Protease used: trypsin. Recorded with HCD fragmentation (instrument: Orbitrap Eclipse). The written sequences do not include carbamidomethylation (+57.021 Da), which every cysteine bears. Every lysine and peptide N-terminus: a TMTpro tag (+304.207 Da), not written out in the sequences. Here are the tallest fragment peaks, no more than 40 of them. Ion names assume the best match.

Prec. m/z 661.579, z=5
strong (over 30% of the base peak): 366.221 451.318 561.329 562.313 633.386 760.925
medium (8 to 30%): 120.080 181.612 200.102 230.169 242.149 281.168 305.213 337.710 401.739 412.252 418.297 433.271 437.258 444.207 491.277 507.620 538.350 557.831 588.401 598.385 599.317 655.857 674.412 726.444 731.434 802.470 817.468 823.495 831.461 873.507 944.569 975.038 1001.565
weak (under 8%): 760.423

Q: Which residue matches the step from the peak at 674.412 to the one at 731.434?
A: Gap: 57.022 | Match: glycine (G) | Residue mass: 57.021

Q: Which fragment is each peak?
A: 200.102 is int. AQ, 242.149 is int. QL, 305.213 is cleaved tag, 433.271 is b1, 444.207 is int. LQSD, 451.318 is y1, 507.620 is y10(3+), 561.329 is b2, 599.317 is y7(2+), 655.857 is y8(2+), 674.412 is b3, 731.434 is b4, 760.925 is y10(2+), 802.470 is b5, 817.468 is y11(2+), 831.461 is y4, 873.507 is b6, 975.038 is y14(2+), 1001.565 is b7

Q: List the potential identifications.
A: QQLGAAQILQSDLLPILTQHHQDK
Assignment confidence: near certain, 99%

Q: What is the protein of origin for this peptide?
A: Protein timeless homolog (TIMELESS, Q9UNS1), residues 53 to 76.

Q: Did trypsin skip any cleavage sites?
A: Missed sites: 0.

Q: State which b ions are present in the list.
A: b1, b2, b3, b4, b5, b6 and b7.